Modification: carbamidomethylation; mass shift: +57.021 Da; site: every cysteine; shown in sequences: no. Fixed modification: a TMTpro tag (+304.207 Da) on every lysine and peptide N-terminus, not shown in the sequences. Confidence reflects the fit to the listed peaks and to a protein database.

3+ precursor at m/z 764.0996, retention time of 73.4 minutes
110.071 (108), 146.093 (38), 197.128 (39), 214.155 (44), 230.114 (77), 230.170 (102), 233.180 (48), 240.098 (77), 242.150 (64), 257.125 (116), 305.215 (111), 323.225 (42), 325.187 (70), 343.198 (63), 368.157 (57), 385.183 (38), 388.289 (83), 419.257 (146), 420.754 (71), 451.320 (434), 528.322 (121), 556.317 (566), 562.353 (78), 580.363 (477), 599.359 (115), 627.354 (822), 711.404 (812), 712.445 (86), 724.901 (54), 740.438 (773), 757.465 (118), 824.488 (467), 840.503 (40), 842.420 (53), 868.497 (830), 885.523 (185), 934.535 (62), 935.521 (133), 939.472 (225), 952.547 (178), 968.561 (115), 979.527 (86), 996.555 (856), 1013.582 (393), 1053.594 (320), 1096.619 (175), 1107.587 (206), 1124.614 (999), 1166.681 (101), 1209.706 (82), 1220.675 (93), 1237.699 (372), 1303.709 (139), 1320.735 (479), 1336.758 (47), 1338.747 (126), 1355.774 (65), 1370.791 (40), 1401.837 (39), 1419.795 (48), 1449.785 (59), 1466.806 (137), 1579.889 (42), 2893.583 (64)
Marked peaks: 451.32 = y1 +K | 580.36 = y2 +E | 711.40 = y3 +M | 824.49 = y4 +L | 952.55 = y5 +Q | 1053.59 = y6 +T | 1166.68 = y7 +L | 419.26 = b1 +N | 556.32 = b2 +H | 627.35 = b3 +A | 740.44 = b4 +L | 868.50 = b5 +Q | 996.56 = b6 +Q | 1124.61 = b7 +Q | 1237.70 = b8 +L | 1338.75 = b9 +T | 1466.81 = b10 +Q | 1579.89 = b11 +L | 562.35 = y2-H2O | 934.54 = y5-H2O | 935.52 = y5-NH3 | 979.53 = b6-NH3 | 1107.59 = b7-NH3 | 1220.68 = b8-NH3 | 1320.74 = b9-H2O | 1449.79 = b10-NH3 | 724.90 = b10-H2O^2 | 528.32 = a2 | 599.36 = a3 | 712.45 = a4 | 840.50 = a5 | 968.56 = a6 | 1096.62 = a7 | 1209.71 = a8 | 214.16 = LQ-CO internal | 230.11 = TQ internal | 242.15 = LQ internal | 257.13 = QQ internal | 325.19 = QLT-H2O internal | 343.20 = QLT internal | 385.18 = QQQ internal | 110.07 = imm(H) | 305.22 = tag ion
Interpretation: NHALQQQLTQLMEK
Estimated confidence: 0.99
Other contenders: none found
PTMs: only the fixed ones; Elemental formula: C87[13C]14H170N24[15N]4O29S; Monoisotopic mass: 2289.2760 Da; Error: +0.4 ppm; Intensity explained: 85%; Bond coverage: 13 of 13; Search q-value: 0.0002; Organism: Rattus norvegicus

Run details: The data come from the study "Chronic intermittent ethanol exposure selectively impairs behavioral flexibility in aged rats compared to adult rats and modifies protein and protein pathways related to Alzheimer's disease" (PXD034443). The analysed material came from Rattus norvegicus. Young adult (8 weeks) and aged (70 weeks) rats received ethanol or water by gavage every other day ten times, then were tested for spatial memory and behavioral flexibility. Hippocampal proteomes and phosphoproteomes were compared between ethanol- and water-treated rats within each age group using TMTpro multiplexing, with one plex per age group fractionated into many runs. Conditions of this sample: material: hippocampus; time: young adult (8 weeks old at start); tmt mix: ethanol gavage and water gavage rats; fraction: 11. Proteins were proteolysed with trypsin. The instrument in this experiment was Q Exactive HF.